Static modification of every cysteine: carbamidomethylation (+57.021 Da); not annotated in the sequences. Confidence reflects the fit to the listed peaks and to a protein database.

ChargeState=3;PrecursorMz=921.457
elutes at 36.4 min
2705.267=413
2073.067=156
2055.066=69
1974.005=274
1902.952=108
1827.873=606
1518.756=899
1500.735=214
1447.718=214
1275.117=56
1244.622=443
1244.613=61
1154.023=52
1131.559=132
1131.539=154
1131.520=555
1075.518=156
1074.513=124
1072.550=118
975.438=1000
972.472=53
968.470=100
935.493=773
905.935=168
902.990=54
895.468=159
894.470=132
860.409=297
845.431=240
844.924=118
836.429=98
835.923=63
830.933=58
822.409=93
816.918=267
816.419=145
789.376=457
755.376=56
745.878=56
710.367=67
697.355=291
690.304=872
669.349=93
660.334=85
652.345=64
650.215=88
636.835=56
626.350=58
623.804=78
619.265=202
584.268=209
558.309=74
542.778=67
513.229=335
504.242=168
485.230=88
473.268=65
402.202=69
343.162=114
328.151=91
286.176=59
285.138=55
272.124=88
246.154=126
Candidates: {"TLAVADHNIPTEGQALGVDAVADEEAR": "99%"}
Molecular formula: C116H188N34O44
Calculated monoisotopic mass: 2761.3519 Da
Matched intensity: 78%
Bonds covered: 16 of 26
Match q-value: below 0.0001
Protein match: 3-isopropylmalate dehydratase large subunit (leuC, B8GY66)
Species: Caulobacter vibrioides
Annotated peaks: 246.154 [y2], 272.124 [int. GVD], 286.176 [b3], 328.151 [int. PTE], 343.162 [int. GVDA], 504.242 [y4], 513.229 [int. PTEGQ], 584.268 [int. PTEGQA], 619.265 [y5], 660.334 [b13²⁺], 690.304 [y6], 789.376 [y7], 816.419 [b16²⁺], 816.918 [b16²⁺ isotope], 822.409 [b8], 835.923 [b17-H2O²⁺], 836.429 [b17-NH3²⁺], 844.924 [b17²⁺], 860.409 [y8], 894.470 [b18²⁺], 905.935 [y18-NH3²⁺], 935.493 [b9], 975.438 [y9], 1072.550 [b22²⁺], 1074.513 [y10], 1075.518 [y10 isotope], 1131.520 [y11], 1244.613 [y12], 1244.622 [b12-H2O], 1447.718 [b14], 1500.735 [y15], 1518.756 [b15], 1827.873 [y18], 1902.952 [b19], 1974.005 [b20], 2055.066 [b21-H2O], 2073.067 [b21]

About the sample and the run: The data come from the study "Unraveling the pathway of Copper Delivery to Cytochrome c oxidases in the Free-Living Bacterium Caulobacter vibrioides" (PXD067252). Sample origin: Caulobacter vibrioides NA1000. Recorded for this sample: strain: NA1000; material: whole cells. The protease here was trypsin. Data were collected on timsTOF Pro.